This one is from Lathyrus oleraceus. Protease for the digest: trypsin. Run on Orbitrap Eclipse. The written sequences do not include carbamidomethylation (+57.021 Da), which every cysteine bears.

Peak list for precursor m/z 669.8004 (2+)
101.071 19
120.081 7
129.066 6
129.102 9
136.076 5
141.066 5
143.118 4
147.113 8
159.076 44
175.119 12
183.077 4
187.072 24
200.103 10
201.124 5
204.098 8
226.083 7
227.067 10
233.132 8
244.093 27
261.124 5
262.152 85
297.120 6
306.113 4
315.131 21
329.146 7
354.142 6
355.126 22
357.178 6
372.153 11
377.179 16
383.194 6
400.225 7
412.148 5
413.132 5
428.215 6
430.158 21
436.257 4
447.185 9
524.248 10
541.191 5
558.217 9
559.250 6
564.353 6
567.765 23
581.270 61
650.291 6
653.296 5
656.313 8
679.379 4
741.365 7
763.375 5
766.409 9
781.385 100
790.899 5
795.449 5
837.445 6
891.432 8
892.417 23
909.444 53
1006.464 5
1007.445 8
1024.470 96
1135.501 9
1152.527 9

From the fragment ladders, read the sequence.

Precursor at m/z 669.8004 and 2+, hence neutral mass 1337.586 Da.

Take water plus a proton (19.018) as the start and read the y series from the C-terminus:
y1 175.119: +156.101 = R
y2 262.152: +87.033 = S
y3 377.179: +115.027 = D
y4 524.248: +147.069 = F
y5 581.270: +57.022 = G
y7 781.385: +200.115 = a gap consistent with L/I + S, or T + V
y8 909.444: +128.059 = Q
y9 1024.470: +115.026 = D
y10 1152.527: +128.057 = Q
From: last y ion; to: whole peptide (MH+); difference: 186.07 = a gap consistent with W, or A + D, or E + G

b ions in order from the N-terminus, measured from a proton (1.007):
b? 187.072: +186.065 = a gap consistent with W, or A + D, or E + G
b? 315.131: +128.059 = Q
b? 430.158: +115.027 = D
b? 558.217: +128.059 = Q

Putting the steps together: [186.065 Da]QDQ[200.115 Da]GFDSR. This is not a full sequence.

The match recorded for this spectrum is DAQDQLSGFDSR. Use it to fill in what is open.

Gap 186.065 -> DA (186.064)
Gap 200.115 -> LS (200.116)
Peptide mass: 1337.585 Da (calculated).

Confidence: 99%
Assignments: immonium Q (101.07), immonium F (120.08), a2+ (159.08), y1+ (175.12), b2+ (187.07), internal AQ (200.10), internal LS (201.12), internal QD (244.09), y2+ (262.15), b3-H2O+ (297.12), b3+ (315.13), internal DQL (357.18), internal QDQ (372.15), y3+ (377.18), b4-H2O+ (412.15), b4-NH3+ (413.13), b4+ (430.16), y4+ (524.25), b5-NH3+ (541.19), b5+ (558.22), y10-H2O++ (567.77), y5+ (581.27), y6-H2O+ (650.29), b6-H2O+ (653.30), y7-H2O+ (763.38), y7+ (781.39), y8-H2O+ (891.43), y8-NH3+ (892.42), y8+ (909.44), y9-H2O+ (1006.46), y9-NH3+ (1007.45), y9+ (1024.47), y10-NH3+ (1135.50), y10+ (1152.53)